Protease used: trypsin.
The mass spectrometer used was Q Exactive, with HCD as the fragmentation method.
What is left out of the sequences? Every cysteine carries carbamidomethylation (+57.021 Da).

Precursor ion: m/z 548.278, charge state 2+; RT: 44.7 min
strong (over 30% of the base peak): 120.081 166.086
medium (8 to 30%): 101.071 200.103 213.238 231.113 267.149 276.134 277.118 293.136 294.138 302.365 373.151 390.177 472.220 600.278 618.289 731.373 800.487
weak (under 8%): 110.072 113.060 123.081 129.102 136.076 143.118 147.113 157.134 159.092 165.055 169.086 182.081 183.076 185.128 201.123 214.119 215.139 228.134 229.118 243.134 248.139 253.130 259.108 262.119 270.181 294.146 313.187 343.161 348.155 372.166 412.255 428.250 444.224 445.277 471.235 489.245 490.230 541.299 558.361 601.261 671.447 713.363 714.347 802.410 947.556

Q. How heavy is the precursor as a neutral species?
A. First m/z − 1.00728, then × 2: 1094.541 Da.

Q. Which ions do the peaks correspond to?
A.
- y(1), 166.086
- y(2), 294.146
- b(2), 276.134
- b(3), 390.177
- b(4), 489.245
- b(5), 618.289
- b(6), 731.373
- b(7), 802.410
- y(2)-NH3, 277.118
- y(3)-NH3, 348.155
- b(2)-NH3, 259.108
- b(3)-H2O, 372.166
- b(3)-NH3, 373.151
- b(4)-H2O, 471.235
- b(4)-NH3, 472.220
- b(5)-H2O, 600.278
- b(5)-NH3, 601.261
- b(6)-H2O, 713.363
- b(6)-NH3, 714.347
- a(1), 101.071
- a(2), 248.139
- int IA-CO, 157.134
- int IA, 185.128
- int AQ, 200.103
- int VE-CO, 201.123
- int NV, 214.119
- int EI-CO, 215.139
- int VE, 229.118
- int EI, 243.134
- int FN, 262.119
- int IAQ, 313.187
- int NVE, 343.161
- int FNVE, 490.230
- Imm-F, 120.081

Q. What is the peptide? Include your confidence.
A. QFNVEIAQF - 0.99